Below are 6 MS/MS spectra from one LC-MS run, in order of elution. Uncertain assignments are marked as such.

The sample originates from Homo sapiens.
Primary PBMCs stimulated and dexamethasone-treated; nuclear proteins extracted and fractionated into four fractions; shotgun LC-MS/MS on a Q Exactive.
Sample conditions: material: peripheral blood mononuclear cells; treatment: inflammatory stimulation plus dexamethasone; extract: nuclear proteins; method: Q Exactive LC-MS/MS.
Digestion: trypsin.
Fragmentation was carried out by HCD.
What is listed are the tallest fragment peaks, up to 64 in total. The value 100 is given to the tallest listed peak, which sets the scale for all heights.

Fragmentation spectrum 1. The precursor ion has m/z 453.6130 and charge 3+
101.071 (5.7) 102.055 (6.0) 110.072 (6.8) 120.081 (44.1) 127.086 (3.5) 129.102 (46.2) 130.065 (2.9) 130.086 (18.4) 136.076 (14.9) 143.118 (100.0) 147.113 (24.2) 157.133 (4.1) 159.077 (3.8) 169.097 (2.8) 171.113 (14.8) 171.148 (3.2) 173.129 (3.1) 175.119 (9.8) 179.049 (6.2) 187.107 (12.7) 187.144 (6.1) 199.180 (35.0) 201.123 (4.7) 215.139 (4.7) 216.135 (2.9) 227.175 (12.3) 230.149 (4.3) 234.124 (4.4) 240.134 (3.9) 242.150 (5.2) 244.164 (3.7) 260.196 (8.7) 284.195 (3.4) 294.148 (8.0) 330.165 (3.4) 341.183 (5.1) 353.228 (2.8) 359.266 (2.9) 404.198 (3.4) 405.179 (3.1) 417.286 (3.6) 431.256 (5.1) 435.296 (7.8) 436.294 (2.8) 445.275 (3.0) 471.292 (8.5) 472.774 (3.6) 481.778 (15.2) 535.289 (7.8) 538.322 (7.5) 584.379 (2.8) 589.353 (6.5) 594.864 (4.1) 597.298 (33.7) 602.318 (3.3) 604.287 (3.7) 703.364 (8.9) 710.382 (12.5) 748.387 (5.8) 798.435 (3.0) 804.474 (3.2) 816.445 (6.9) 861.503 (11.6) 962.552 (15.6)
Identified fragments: 147.11 [y1], 260.20 [y2], 359.27 [y3], 589.35 [y5], 804.47 [y7], 861.50 [y8], 431.26 [y8++], 962.55 [y9], 481.78 [y9++], 538.32 [y10++], 594.86 [y11++], 171.11 [b2], 284.20 [b3], 129.10 [y1-H2O], 130.09 [y1-NH3], 472.77 [y9-H2O++], 143.12 [a2], 330.17 [int. TEV], 102.06 [immonium E]
Match: GILLTGSKTEVLK - 99%
Elemental formula: C61H111N15O19; Measured neutral mass: 1357.817 Da; Order not fixed by the main ion series: G1-I2, S7-K8, T9-E10

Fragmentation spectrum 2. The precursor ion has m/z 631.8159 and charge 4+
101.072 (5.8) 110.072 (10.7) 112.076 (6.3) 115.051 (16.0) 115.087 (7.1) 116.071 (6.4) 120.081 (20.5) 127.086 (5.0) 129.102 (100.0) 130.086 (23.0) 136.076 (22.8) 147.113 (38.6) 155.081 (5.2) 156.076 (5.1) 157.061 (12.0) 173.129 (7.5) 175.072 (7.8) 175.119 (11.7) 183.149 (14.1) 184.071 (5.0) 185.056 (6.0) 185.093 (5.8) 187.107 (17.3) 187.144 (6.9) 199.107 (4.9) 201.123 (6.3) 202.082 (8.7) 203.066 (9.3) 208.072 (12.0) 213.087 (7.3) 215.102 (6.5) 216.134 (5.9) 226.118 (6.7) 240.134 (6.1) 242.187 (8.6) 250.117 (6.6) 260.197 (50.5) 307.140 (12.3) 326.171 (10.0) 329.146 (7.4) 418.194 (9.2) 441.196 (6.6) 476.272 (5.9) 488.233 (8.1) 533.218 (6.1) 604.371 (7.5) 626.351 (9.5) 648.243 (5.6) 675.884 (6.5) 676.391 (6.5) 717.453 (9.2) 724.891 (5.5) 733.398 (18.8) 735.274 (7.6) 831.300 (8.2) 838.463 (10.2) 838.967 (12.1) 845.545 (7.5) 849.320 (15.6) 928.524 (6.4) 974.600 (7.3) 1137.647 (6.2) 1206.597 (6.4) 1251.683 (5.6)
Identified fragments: 147.11 [y1], 260.20 [y2], 476.27 [y4], 604.37 [y5], 717.45 [y6], 845.55 [y7], 974.60 [y8], 1137.65 [y9], 1251.68 [y10], 626.35 [y10++], 675.88 [y11++], 733.40 [y12++], 838.46 [y14++], 115.05 [b2], 202.08 [b3], 849.32 [b9], 129.10 [y1-H2O], 130.09 [y1-NH3], 242.19 [y2-H2O], 724.89 [y12-NH3++], 184.07 [b3-H2O], 831.30 [b9-H2O], 326.17 [int. DPI], 329.15 [int. DVN], 418.19 [int. DSSK], 441.20 [int. DPID], 136.08 [immonium Y], 676.39 [y11++ M+1], 838.97 [y14++ M+1]
Match: GGSDDSSKDPIDVNYEKLKTDIK - 99%
Elemental formula: C107H174N28O42; Measured neutral mass: 2523.234 Da; Order not fixed by the main ion series: D4-D9, P10-I11, T20-D21

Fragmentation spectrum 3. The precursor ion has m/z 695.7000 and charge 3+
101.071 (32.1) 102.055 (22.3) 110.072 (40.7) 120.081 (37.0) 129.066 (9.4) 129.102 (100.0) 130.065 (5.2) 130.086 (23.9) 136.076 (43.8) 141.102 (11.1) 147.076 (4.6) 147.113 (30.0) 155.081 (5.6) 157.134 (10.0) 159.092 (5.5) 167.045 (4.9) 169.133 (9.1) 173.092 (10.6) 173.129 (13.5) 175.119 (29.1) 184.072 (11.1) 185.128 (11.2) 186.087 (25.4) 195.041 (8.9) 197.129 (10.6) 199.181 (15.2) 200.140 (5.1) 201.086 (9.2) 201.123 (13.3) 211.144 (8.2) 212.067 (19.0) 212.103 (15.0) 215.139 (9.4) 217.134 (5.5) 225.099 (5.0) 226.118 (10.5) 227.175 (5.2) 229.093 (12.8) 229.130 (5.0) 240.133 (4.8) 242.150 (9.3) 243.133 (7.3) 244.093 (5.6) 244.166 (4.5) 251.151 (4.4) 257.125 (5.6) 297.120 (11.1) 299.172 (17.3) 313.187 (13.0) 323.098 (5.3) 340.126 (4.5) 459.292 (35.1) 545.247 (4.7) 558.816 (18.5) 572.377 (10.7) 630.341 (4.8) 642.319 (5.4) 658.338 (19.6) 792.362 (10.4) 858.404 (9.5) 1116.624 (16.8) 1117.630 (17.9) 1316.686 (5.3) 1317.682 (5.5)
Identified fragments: 147.11 [y1], 459.29 [y4], 572.38 [y5], 1116.62 [y9], 558.82 [y9++], 1316.69 [y11], 229.09 [b2], 129.10 [y1-H2O], 130.09 [y1-NH3], 212.07 [b2-NH3], 340.13 [b3-NH3], 299.17 [int. GQL], 313.19 [int. PSK], 545.25 [int. PFYH], 658.34 [int. PFYHL], 101.07 [immonium Q], 102.06 [immonium E], 110.07 [immonium H], 120.08 [immonium F], 136.08 [immonium Y], 1117.63 [y9 M+1], 1317.68 [y11 M+1]
Match: NNQGQLIAEPFYHLPSKK isolated at M+1 - 55% / NNQGQ(deam)LIAEPFYHLPSKK - 25% / NNQ(deam)GQLIAEPFYHLPSKK - 10%
Measured neutral mass: 2084.078 Da (M+1 peak)

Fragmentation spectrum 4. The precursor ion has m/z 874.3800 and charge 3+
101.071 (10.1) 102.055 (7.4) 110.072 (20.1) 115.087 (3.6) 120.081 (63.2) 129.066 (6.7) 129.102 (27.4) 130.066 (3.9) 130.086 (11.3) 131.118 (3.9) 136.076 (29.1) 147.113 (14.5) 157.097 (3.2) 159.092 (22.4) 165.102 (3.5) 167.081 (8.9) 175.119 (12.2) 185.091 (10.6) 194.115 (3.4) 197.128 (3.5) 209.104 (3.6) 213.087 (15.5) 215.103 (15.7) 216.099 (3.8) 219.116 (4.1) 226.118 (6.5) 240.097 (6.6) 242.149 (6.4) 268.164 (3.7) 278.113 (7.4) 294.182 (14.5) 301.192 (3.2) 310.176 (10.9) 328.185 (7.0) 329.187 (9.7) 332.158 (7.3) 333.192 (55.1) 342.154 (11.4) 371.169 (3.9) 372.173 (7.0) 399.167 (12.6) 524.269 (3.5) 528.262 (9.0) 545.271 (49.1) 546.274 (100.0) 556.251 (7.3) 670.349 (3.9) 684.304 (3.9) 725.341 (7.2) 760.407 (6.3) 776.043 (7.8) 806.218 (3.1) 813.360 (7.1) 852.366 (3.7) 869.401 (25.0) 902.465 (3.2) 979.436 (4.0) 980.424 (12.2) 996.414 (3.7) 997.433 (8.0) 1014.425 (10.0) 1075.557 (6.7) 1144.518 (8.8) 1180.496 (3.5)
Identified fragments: 147.11 [y1], 294.18 [y2], 524.27 [y4], 725.34 [y6], 869.40 [y8], 1144.52 [y10], 342.15 [b3], 556.25 [b5], 684.30 [b6], 813.36 [b7], 1014.43 [b9], 129.10 [y1-H2O], 130.09 [y1-NH3], 852.37 [y8-NH3], 979.44 [y9-H2O], 980.42 [y9-NH3], 996.41 [b9-H2O], 1180.50 [b11-H2O], 332.16 [int. PSF], 101.07 [immonium Q], 102.06 [immonium E], 110.07 [immonium H], 120.08 [immonium F]
Match: FGHVDQENSPSFMFQGSSNTEFK isolated at M+1 - 80% / FGHVDQENSPSFMFQ(deam)GSSNTEFK - 5%
Measured neutral mass: 2620.118 Da (M+1 peak)

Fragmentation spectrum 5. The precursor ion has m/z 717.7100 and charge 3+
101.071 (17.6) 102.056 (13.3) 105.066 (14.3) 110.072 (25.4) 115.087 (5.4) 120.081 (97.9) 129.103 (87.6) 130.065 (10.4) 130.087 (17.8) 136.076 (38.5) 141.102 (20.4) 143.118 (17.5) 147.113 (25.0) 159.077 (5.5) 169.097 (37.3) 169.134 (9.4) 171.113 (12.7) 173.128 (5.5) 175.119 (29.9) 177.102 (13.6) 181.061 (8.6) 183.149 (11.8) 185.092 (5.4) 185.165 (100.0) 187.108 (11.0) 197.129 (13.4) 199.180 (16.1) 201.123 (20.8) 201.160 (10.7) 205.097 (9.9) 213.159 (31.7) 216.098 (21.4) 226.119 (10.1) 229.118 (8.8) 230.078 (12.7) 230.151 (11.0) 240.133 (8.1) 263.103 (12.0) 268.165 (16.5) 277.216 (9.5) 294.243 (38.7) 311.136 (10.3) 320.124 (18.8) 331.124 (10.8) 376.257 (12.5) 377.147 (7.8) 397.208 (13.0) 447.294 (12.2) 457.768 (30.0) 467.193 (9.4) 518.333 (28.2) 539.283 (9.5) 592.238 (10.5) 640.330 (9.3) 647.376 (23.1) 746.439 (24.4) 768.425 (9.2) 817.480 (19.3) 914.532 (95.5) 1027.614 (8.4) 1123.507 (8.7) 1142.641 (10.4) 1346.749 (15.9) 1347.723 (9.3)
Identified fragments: 147.11 [y1], 376.26 [y3], 447.29 [y4], 518.33 [y5], 647.38 [y6], 746.44 [y7], 817.48 [y8], 914.53 [y9], 457.77 [y9++], 1027.61 [y10], 1142.64 [y11], 1346.75 [y13], 213.16 [b2], 1123.51 [b10], 129.10 [y1-H2O], 130.09 [y1-NH3], 185.17 [a2], 141.10 [int. PA-CO], 143.12 [int. AV-CO], 169.10 [int. PA], 171.11 [int. AV], 177.10 [int. FG-CO], 187.11 [int. VS], 201.12 [int. DL-CO], 205.10 [int. FG], 216.10 [int. SQ], 229.12 [int. DL], 230.08 [int. DN], 230.15 [int. TK], 263.10 [int. FD], 268.17 [int. PAV], 320.12 [int. GFD], 331.12 [int. SQD], 377.15 [int. DNF], 397.21 [int. DLPA], 467.19 [int. FGFD], 539.28 [int. PAVEAA], 101.07 [immonium Q], 102.06 [immonium E], 120.08 [immonium F]
Match: LVSQDNFGFDLPAVEAATKK isolated at M+1 - 90%
Elemental formula: C97H152N24O31; Measured neutral mass: 2150.108 Da (M+1 peak); Order not fixed by the main ion series: L1-V2, S3-F7, G8-F9, T18-K19

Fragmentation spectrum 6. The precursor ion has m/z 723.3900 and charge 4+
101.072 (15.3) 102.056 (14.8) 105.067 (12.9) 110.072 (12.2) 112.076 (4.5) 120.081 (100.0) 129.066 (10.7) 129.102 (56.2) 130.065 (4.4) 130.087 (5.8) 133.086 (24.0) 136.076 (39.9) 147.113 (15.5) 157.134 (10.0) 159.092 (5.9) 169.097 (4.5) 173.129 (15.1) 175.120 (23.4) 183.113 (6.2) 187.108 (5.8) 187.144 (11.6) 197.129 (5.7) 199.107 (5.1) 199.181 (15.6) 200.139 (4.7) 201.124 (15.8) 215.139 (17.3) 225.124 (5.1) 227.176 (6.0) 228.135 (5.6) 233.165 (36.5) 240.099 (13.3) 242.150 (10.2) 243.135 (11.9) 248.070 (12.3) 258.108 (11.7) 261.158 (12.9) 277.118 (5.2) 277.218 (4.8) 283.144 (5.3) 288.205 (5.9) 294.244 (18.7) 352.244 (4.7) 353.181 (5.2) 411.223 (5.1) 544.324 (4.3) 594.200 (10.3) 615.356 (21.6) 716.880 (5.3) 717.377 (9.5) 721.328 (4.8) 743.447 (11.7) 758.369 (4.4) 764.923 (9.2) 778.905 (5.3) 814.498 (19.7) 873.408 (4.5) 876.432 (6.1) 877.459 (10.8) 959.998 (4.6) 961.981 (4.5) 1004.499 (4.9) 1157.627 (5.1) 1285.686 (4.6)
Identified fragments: 175.12 [y1], 288.21 [y2], 544.32 [y4], 615.36 [y5], 743.45 [y6], 814.50 [y7], 1157.63 [y10], 1285.69 [y11], 716.88 [y12++], 877.46 [y22+++], 261.16 [b2], 764.92 [y13-NH3++], 758.37 [b6-H2O], 233.17 [a2], 101.07 [immonium Q], 102.06 [immonium E], 120.08 [immonium F]
Match: FIEQ(deam)EKAKLEQLFQDEVAKAQQLR - 30% / FIEQEKAKLEQLFQDEVAKAQQLR isolated at M+1 - 30% / FIEQEKAKLEQ(deam)LFQDEVAKAQQLR - 25%
Measured neutral mass: 2889.531 Da